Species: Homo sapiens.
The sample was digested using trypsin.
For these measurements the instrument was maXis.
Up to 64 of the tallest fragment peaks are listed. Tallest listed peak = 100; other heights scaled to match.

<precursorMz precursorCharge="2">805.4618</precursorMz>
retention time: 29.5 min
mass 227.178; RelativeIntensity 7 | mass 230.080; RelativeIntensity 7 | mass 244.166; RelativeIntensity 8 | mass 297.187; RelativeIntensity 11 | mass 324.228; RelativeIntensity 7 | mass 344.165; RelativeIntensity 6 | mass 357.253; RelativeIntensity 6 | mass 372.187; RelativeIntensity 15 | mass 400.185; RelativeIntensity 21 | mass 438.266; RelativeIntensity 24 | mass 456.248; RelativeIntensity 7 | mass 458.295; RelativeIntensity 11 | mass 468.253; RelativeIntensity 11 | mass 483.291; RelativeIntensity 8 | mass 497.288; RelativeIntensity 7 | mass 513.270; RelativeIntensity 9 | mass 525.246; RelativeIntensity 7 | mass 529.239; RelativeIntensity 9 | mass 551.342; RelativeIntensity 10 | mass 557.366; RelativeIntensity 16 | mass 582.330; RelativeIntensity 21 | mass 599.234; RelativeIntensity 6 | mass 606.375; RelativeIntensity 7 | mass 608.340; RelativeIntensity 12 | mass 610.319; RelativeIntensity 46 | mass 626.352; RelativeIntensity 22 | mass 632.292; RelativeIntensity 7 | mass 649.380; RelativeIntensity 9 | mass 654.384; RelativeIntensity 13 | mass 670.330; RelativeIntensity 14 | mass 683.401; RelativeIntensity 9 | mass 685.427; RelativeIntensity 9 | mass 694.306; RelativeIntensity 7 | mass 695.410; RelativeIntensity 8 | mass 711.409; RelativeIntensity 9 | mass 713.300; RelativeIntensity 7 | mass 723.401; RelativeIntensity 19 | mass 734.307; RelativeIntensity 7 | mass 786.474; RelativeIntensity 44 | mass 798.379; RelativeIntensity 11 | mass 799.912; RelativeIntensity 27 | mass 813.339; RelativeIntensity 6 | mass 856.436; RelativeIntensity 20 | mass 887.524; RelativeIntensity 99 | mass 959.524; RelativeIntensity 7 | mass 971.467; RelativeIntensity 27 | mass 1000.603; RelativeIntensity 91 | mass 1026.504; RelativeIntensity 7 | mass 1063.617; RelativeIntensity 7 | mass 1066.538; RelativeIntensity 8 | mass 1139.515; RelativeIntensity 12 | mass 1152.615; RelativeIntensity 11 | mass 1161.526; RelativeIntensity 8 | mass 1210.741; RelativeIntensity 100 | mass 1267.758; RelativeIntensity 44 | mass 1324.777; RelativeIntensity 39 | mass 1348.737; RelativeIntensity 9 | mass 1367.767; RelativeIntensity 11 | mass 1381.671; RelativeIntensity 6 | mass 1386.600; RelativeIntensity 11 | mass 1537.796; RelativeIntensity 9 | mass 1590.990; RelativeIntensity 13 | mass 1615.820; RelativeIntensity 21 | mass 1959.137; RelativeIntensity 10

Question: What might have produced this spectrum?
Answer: GDLGGPIITTQVTIPK
Conf.: 99%

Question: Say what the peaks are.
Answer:
| m/z | ion |
|---|---|
| 244.17 | y(2) |
| 357.25 | y(3) |
| 458.30 | y(4) |
| 557.37 | y(5) |
| 685.43 | y(6) |
| 786.47 | y(7) |
| 887.52 | y(8) |
| 1000.60 | y(9) |
| 1210.74 | y(11) |
| 1267.76 | y(12) |
| 1324.78 | y(13) |
| 400.19 | b(5) |
| 610.32 | b(7) |
| 723.40 | b(8) |
| 1152.62 | b(12) |
| 654.38 | y(13)-NH3^2 |
| 1348.74 | b(14)-H2O |
| 372.19 | a(5) |
| 695.41 | a(8) |
| 324.23 | int(PII) |

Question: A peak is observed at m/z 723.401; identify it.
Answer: Peak m/z 723.401 -> b(8): the first 8 residues (GDLGGPII), charge 1+.

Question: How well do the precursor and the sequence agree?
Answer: The m/z should be 805.4616 in theory, so the error is +0.2 ppm.

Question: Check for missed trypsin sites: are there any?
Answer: Zero.